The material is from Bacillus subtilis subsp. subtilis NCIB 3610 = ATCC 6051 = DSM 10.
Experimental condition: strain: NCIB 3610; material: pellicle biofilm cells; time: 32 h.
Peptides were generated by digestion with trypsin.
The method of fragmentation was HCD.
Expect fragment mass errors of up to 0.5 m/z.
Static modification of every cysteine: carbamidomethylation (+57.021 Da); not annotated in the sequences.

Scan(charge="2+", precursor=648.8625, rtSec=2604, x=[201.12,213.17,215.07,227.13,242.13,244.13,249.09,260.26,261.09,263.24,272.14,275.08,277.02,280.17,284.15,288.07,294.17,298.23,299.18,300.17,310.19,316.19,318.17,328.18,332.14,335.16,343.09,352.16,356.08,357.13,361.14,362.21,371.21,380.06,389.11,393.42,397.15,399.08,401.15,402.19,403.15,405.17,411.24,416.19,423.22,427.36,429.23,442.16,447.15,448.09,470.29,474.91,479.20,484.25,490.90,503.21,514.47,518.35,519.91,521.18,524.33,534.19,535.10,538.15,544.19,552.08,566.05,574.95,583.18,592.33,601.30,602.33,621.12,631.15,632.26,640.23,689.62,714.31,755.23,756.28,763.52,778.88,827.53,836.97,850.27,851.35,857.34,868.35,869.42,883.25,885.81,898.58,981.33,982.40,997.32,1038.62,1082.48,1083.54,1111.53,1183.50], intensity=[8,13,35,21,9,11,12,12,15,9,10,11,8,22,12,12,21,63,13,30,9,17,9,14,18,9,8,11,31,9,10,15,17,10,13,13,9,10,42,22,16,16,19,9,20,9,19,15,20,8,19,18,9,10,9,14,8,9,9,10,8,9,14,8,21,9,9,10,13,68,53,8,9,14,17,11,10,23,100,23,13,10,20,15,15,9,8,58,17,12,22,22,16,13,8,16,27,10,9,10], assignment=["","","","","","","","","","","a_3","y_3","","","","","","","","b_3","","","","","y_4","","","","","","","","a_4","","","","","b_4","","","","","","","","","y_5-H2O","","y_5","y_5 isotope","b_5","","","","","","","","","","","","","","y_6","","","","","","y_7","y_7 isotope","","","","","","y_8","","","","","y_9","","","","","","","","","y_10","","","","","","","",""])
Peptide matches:
1. GEIVALLGPN[Deamidated]GAGK (very likely)
Modifications: deamidation on N10; Calculated mass: 1295.7085 Da; Precursor error: +1.5 ppm; Matched intensity: 18%; Bond coverage: 9 of 13; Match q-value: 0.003; Source protein: SkfA peptide export ATP-binding protein SkfE (skfE, O31427); Taxon: Bacillus subtilis